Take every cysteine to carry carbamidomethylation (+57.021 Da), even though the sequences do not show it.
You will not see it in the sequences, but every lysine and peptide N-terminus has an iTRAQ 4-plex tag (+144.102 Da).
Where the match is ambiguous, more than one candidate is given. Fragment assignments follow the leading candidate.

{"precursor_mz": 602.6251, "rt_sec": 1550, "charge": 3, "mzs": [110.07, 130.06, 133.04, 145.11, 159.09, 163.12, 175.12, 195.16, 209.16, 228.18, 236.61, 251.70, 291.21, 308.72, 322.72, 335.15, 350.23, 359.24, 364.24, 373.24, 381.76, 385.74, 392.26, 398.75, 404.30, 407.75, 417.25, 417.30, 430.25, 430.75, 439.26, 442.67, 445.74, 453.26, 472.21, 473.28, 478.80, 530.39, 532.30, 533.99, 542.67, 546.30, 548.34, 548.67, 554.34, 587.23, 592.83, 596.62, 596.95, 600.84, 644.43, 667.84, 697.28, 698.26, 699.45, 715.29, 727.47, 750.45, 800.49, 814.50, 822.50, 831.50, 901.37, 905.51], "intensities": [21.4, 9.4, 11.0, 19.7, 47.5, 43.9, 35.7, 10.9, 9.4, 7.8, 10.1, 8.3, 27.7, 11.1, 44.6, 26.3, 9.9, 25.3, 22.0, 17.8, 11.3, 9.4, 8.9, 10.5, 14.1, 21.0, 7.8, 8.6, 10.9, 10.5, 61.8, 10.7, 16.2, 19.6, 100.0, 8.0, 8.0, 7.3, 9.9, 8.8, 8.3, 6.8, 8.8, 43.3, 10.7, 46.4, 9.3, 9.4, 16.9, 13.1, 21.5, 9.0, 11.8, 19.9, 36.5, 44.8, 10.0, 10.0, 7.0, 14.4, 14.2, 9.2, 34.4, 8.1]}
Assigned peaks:
Imm-H 110.07
Imm-C(cam) 133.04
whole tag 145.11
Imm-W 159.09
y1 175.12
b1^2 209.16
y3^2 236.61
b3^2 322.72
y2 335.15
b4-18^2 364.24
b4^2 373.24
b1 417.30
y6-17^2 442.67
b5^2 453.26
y3 472.21
b2 530.39
b6^2 546.30
y4 587.23
precursor-18^3 596.62
precursor-17^3 596.95
b3 644.43
b8^2 667.84
y5-18 697.28
y5-17 698.26
y5 715.29
b4-18 727.47
y6 901.37
b5 905.51
What it could be: {"KINTCWQDHCR": "99%"}
Mods: only the fixed ones | Formula: C70[13C]6H120N24[15N]2O21S2 | Error: -9.4 ppm | Cleavages seen: 10 of 10 | Source protein: Cullin-4A (CUL4A, Q13619) | Residues: 134-144 | Organism: Homo sapiens

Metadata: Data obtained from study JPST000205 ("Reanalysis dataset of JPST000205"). The sample material stems from Homo sapiens. iTRAQ 4-plex labelled peptides from HCT116 clones, SCX fractionation, reversed-phase LC-MS/MS on LTQ Orbitrap Velos with HCD (and CID) fragmentation. Protein cleavage by trypsin. Mass spectrometer used: LTQ Orbitrap Velos.